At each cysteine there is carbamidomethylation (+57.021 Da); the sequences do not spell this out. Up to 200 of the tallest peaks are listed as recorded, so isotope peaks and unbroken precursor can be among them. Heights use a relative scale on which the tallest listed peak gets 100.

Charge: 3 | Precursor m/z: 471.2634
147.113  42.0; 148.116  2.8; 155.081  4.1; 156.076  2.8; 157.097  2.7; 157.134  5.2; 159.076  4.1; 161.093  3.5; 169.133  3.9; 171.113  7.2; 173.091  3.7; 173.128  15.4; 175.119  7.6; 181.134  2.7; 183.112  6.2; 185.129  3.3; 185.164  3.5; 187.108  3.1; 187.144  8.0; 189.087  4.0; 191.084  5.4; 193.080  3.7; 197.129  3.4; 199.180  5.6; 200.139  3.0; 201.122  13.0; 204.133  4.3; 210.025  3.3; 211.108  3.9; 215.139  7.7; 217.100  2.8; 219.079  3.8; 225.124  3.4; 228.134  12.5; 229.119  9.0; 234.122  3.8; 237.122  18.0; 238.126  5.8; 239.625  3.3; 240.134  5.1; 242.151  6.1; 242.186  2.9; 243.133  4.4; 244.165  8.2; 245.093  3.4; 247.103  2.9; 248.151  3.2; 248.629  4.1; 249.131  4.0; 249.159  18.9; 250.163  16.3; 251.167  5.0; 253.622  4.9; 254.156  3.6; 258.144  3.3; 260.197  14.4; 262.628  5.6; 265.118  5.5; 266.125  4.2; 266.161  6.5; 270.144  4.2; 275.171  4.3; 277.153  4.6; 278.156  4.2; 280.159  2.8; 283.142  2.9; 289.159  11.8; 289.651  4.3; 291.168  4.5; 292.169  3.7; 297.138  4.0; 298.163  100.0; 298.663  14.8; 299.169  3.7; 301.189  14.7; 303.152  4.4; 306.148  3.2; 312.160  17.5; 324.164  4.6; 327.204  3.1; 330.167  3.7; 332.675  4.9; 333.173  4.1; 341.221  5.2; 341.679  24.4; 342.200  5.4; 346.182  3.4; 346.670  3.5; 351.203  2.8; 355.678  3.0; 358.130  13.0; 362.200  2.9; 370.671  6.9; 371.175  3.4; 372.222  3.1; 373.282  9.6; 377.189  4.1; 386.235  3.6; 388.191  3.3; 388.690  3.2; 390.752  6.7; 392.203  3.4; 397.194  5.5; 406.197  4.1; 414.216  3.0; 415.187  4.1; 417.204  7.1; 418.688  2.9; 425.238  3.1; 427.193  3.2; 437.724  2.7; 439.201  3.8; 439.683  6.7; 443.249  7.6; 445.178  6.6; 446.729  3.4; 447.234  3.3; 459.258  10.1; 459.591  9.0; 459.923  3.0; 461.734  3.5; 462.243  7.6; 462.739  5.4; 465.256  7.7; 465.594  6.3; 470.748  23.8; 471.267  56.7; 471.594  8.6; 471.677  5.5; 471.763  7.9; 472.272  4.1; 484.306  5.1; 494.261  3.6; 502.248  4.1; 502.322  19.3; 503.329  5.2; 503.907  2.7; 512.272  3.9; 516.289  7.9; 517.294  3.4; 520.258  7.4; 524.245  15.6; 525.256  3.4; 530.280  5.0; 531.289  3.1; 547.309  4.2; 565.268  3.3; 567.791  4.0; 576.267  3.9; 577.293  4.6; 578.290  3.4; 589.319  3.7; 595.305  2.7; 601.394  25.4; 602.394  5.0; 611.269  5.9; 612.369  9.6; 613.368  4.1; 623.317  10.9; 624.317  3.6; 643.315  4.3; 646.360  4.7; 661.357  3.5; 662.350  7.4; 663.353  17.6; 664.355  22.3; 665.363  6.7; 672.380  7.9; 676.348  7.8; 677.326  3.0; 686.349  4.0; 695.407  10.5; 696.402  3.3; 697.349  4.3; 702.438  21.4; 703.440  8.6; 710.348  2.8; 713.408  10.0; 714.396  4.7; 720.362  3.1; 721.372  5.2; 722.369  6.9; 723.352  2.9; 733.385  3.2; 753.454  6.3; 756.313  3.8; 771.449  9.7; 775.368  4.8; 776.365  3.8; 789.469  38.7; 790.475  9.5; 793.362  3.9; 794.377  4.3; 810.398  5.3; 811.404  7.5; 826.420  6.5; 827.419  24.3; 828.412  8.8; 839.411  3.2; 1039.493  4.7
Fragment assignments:
147.113 → y1 +K
260.197 → y2 +I
373.282 → y3 +L
187.144 → y3++
502.322 → y4 +E
601.394 → y5 +V
702.438 → y6 +T
789.469 → y7 +S
266.161 → b2 +HK
524.245 → b4 +EE
262.628 → b4++
623.317 → b5 +V
312.160 → b5++
710.348 → b6 +S
355.678 → b6++
811.404 → b7 +T
406.197 → b7++
1039.493 → b9 +VE
520.258 → b9++
242.186 → y2-H2O
484.306 → y4-H2O
771.449 → y7-H2O
386.235 → y7-H2O++
248.151 → b2-H2O
377.189 → b3-H2O
253.622 → b4-H2O++
303.152 → b5-H2O++
346.670 → b6-H2O++
794.377 → b7-NH3
397.194 → b7-H2O++
446.729 → b8-H2O++
567.791 → b10-H2O++
465.256 → prec-H2O+++
471.267 → prec+++
330.167 → TVE internal
342.200 → VEL internal
443.249 → TVEL internal
148.116 → y1 isotope
447.234 → b8-H2O++ isotope
465.594 → prec-H2O+++ isotope
503.329 → y4 isotope
602.394 → y5 isotope
624.317 → b5 isotope
703.440 → y6 isotope
790.475 → y7 isotope
Possible peptides:
1. HKEEVSTVELIK [99%]
Calculated mass: 1410.7718 Da
Explained intensity: 31%
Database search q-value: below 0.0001
Probable second peptide in the scan: AVVGVVAGGGR (2+), giving b2 171.113, y1 175.119, b4 327.204, y4 346.182, y6 516.289, y8 672.380

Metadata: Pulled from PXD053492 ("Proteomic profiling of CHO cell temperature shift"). The sample under study is from Cricetulus griseus. Proteolysis was carried out with trypsin. The instrument in this experiment was Orbitrap Eclipse; ions were fragmented by HCD.